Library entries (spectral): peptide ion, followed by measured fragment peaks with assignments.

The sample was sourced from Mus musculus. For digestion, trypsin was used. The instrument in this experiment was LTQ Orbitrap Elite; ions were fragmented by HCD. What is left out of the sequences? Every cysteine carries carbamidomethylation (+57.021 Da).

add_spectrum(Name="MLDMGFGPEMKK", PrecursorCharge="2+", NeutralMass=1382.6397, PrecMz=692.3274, mz_values=[120.081,129.102,130.086,136.076,147.113,171.076,172.115,173.130,175.119,178.286,187.144,189.069,201.124,209.139,217.137,219.080,225.099,226.118,227.102,229.119,244.165,245.132,247.074,257.197,260.144,275.208,284.124,304.097,336.138,358.144,360.159,372.157,388.239,406.250,415.160,431.196,447.233,486.239,487.236,512.754,543.259,548.225,570.267,591.838,619.258,626.808,632.345,683.339,689.366,747.348,760.385,760.897,765.741,824.318,836.437,857.465,865.316,893.455,1024.496,1121.510,1122.495,1135.615,1139.522,1252.604], intensity_values=[8,23,5,5,10,3,23,2,7,16,2,2,4,3,100,5,2,4,4,4,2,25,3,3,5,12,9,4,2,3,60,2,2,11,3,2,3,7,3,10,6,3,10,4,5,8,12,4,36,3,3,2,2,2,22,2,3,53,29,4,2,3,63,9], annotation=["immonium F","y1-H2O","y1-NH3","","y1","","","","","","","MG internal","LD-CO internal","","a2","DM-CO internal","","","PE internal","LD internal","","b2","DM internal","y2-H2O","MK internal","y2","GPE internal","DMG internal","MGF internal","PEM internal","b3","","y3-H2O","y3","","FGPE internal","y8++","PEMK internal","","y9++","","b5","y10++","","","y11++","y5","","y6","","","","","","y7","","","y8","y9","y10-H2O","y10-NH3","","y10","y11"])
Estimated probability: 0.99

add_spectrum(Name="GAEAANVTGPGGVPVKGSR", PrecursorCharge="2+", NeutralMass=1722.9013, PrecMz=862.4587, mz_values=[123.510,123.886,129.065,129.102,156.321,175.119,178.284,199.065,258.110,266.333,312.168,319.171,329.145,400.181,497.204,538.554,596.267,613.302,643.389,666.314,702.333,819.435,845.415,850.391,853.927,854.431,953.551,1010.569,1111.623,1141.457,1210.691,1324.728], intensity_values=[5,5,9,24,6,24,100,6,11,7,8,9,10,7,9,7,8,9,29,7,7,14,18,10,10,20,25,43,71,7,11,16], annotation=["","","b2","","","y1","","","b3","","","y3","b4","b5","b6-NH3","","b7-NH3","b7","y6","","","","","b10-H2O","","","y10","y11","y12","","y13","y14"])
Estimated probability: 0.99

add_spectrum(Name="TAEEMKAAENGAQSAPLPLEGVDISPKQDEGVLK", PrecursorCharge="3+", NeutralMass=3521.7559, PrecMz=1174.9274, mz_values=[129.102,145.097,147.113,173.092,178.280,183.149,211.144,259.092,260.197,302.135,340.187,416.286,431.178,486.219,496.275,507.286,545.329,550.324,550.802,562.218,607.344,611.303,660.355,664.859,666.300,690.317,692.301,700.810,709.815,724.392,736.333,742.901,743.388,754.372,761.349,807.424,832.388,841.399,867.456,903.480,912.490,954.486,961.427,1013.560,1017.557,1053.076,1075.476,1096.592,1100.594,1166.093,1169.580,1203.531,1213.678,1328.701,1331.590,1346.687,1419.620,1427.776,1472.657,1484.792,1489.664,1613.843,1699.784,1823.973], intensity_values=[19,10,13,14,12,32,28,10,24,13,28,15,24,12,11,13,22,11,15,15,16,27,11,10,10,12,9,23,9,9,10,17,9,15,28,12,24,10,9,9,100,9,19,60,52,11,10,10,63,9,13,17,36,38,12,11,9,12,14,39,38,17,23,47], annotation=["y1-H2O","a2","y1","b2","","PL-CO internal","PL internal","EE internal","y2","b3","PLE internal","y4","b4","","PLEGV internal","y9++","y5","PLPLE internal","y10++","b5","y11++","PLEGVD internal","y6","y12++","b13++","b6","","b14-H2O++","b14++","","b15-H2O++","y14++","","","b7","y15++","b8","b17-H2O++","","y17-H2O++","y17++","","b9","y9","y19++","y20++","b10","y21++","y10","","","b12","y11","y12","b13","","","y13","","y14","b15","y15","b17","y17"])
Estimated probability: 0.99

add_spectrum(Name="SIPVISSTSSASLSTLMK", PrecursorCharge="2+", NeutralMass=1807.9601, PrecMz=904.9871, mz_values=[120.081,129.102,133.042,136.075,147.113,159.092,169.133,173.128,175.119,178.288,183.077,197.128,201.122,227.103,249.159,272.170,277.155,283.143,284.161,293.114,298.177,310.212,311.136,329.143,364.150,371.192,379.235,391.237,397.244,406.197,462.246,477.234,492.207,579.319,655.320,777.400,779.430,786.916,804.930,850.474,864.430,899.444,937.502,939.499,947.525,974.517,977.511,1005.011,1005.529,1024.523,1025.550,1079.067,1125.568,1203.612,1212.610,1229.600,1281.619,1299.639,1331.689,1332.620,1394.721,1402.692,1412.720,1608.816], intensity_values=[13,14,6,10,6,8,44,23,10,40,5,76,9,10,22,6,25,6,8,9,10,27,6,5,6,9,11,7,22,19,6,9,6,9,5,13,14,6,26,8,12,6,12,6,8,7,12,7,5,16,8,8,14,100,18,7,6,60,9,6,7,7,29,7], annotation=["","y1-H2O","","","y1","","","a2","","","","","b2","","","","","","","","b3","IPV internal","","","","","b4-H2O","y3","b4","","","","","y5","","","y7","","y16++","y8","","","y9","","","","","","","y10","","","y11","","y12","","y13-H2O","y13","","","y14-H2O","","y14",""])
Estimated probability: 0.99

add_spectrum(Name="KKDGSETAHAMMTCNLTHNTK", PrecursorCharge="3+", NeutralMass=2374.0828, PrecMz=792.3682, mz_values=[129.102,139.915,140.316,143.071,147.113,155.921,160.714,175.118,178.285,181.717,200.140,218.152,221.503,228.135,257.196,357.182,362.204,463.737,477.736,478.237,499.260,513.253,541.276,578.776,600.309,675.792,678.370,721.845,722.357,742.860,743.366,743.674,775.356,780.345,782.911,783.413,786.373,787.027,788.146,817.409,860.331,1059.949,1088.507,1115.507,1219.549,1220.530,1350.602,1352.591,1355.715,1902.824], intensity_values=[100,10,13,10,21,10,12,16,68,12,12,14,12,13,20,13,21,21,27,31,56,56,17,34,33,14,18,16,19,17,37,16,17,17,72,93,23,28,17,27,15,38,33,18,34,18,39,16,19,15], annotation=["b2++","","","","y1","","","","","","NL-CO internal","","","NL internal","b2","","y3","","b9++","b9++ iso1","y4","b10++","","b11++","y5","y11++","","","","","","","","","","","prec-H2O+++","","","b8","","y19++","y9","y20-NH3++","y10","","y11","","",""])
Estimated probability: 0.99